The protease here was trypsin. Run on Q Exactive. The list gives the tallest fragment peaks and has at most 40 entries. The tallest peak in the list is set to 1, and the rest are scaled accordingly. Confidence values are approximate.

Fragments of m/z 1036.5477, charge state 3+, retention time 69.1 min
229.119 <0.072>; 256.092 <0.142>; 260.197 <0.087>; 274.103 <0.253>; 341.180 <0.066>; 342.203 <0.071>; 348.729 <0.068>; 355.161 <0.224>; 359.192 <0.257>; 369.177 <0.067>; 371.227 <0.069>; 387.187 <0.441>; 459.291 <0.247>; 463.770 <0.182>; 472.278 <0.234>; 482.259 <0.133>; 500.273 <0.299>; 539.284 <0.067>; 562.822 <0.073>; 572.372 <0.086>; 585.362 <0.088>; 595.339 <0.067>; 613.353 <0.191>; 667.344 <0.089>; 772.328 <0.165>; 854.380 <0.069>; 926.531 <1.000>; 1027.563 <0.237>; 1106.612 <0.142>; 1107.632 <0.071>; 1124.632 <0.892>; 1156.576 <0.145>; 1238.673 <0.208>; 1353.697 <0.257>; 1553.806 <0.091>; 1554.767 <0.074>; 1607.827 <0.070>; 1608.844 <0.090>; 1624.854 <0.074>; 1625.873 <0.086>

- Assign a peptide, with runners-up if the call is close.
  GTDILLGGNWEVEVASLDNPTPEQIAQIK (confidence 0.99)

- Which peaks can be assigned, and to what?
  229.12 -> int DI | 256.09 -> b3-H2O | 260.20 -> y2 | 274.10 -> b3 | 342.20 -> y6-NH3²⁺ | 355.16 -> int PEQ | 359.19 -> a4 | 369.18 -> b4-H2O | 371.23 -> y3-NH3 | 387.19 -> b4 | 459.29 -> y4 | 463.77 -> y8²⁺ | 472.28 -> a5 | 482.26 -> b5-H2O | 500.27 -> b5 | 539.28 -> int PEQIA | 562.82 -> y10²⁺ | 572.37 -> y5 | 585.36 -> a6 | 595.34 -> b6-H2O | 613.35 -> b6 | 667.34 -> int PEQIAQ | 926.53 -> y8 | 1027.56 -> y9 | 1106.61 -> y10-H2O | 1124.63 -> y10 | 1156.58 -> b11 | 1238.67 -> y11 | 1353.70 -> y12 | 1553.81 -> y14 | 1554.77 -> b15 | 1607.83 -> y15-NH3 | 1624.85 -> y15

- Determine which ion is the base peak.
  You are looking at y8 at m/z 926.531, which corresponds to the last 8 residues (PEQIAQIK), charge 1+.

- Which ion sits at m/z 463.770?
  The peak at m/z 463.770 is assigned to y8²⁺, which represents the last 8 residues (PEQIAQIK), charge 2+.

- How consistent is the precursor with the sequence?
  By calculation the m/z is 1036.5347, which means an error of +12.5 ppm.